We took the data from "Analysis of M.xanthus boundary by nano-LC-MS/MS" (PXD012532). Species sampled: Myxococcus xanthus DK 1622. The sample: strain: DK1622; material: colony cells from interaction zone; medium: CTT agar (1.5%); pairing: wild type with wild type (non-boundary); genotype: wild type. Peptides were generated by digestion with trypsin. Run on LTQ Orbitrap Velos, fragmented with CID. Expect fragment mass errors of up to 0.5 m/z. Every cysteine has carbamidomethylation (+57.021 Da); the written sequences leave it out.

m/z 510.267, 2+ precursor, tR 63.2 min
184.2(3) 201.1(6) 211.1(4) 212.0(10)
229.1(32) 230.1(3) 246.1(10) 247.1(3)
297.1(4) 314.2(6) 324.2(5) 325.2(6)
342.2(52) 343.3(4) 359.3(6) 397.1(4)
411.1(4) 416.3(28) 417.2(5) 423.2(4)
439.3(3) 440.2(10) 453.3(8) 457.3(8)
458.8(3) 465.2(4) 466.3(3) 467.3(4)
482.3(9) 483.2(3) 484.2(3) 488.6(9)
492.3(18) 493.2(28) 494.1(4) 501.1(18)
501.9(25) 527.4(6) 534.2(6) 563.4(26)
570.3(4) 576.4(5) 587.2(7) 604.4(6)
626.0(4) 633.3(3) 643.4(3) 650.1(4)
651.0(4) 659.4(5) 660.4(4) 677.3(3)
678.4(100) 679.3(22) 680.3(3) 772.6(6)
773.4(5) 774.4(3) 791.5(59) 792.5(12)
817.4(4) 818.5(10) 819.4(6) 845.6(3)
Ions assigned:
- y_2 +AR, 246.1
- y_3 +L, 359.3
- y_4 +G, 416.3
- y_5 +F, 563.4
- y_6 +D, 678.4
- y_7 +I, 791.5
- y_8 2+ +N, 453.3
- b_2 +NN, 229.1
- b_3 +I, 342.2
- b_4 +D, 457.3
- b_5 +F, 604.4
- b_2-H2O, 211.1
- b_2-NH3, 212.0
- b_3-H2O, 324.2
- b_3-NH3, 325.2
- b_4-H2O, 439.3
- b_4-NH3, 440.2
- b_5-NH3, 587.2
- b_6-H2O, 643.4
- a_2, 201.1
- a_3, 314.2
- a_6, 633.3
- a_8, 817.4
- prec-H2O 2+, 501.1
- y_4 isotope, 417.2
- y_6 isotope, 679.3
- y_7 isotope, 792.5
Candidate: NNIDFGLAR
Confidence in the match: very strong, 99%
Modified residues: none | Chemical formula: C44H70N14O14 | Matched intensity: 67% | Backbone bonds with an ion: 7 of 8 | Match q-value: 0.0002 | Taxon: Myxococcus xanthus